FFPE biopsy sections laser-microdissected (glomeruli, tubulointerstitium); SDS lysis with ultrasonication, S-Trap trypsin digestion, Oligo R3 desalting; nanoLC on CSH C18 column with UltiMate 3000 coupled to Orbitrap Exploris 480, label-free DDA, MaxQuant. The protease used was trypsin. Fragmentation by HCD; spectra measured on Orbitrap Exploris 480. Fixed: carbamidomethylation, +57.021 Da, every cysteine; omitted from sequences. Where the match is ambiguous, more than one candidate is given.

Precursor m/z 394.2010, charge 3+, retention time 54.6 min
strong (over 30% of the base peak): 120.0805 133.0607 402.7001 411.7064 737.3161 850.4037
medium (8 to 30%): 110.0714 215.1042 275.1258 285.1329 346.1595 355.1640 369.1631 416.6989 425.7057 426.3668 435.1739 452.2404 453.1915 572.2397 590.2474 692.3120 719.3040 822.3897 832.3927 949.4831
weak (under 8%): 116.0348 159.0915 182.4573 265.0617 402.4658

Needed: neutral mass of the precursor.
Take the m/z, subtract 1.00728, multiply what remains by 3, and you get 1179.581 Da.

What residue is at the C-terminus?
N, that is, asparagine.

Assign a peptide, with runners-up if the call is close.
EWHHFLVVN
Estimated confidence: 0.99

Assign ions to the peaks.
110.0714 is immonium H, 116.0348 is y(1)-NH3, 120.0805 is immonium F, 133.0607 is y(1), 159.0915 is immonium W, 215.1042 is y(2)-NH3, 275.1258 is int(HH), 369.1631 is b(5) 2+, 416.6989 is b(6)-H2O 2+, 425.7057 is b(6) 2+, 435.1739 is b(3)-H2O, 453.1915 is b(3), 572.2397 is b(4)-H2O, 590.2474 is b(4), 719.3040 is b(5)-H2O, 737.3161 is b(5), 832.3927 is b(6)-H2O, 850.4037 is b(6), 949.4831 is b(7)

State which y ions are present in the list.
y1.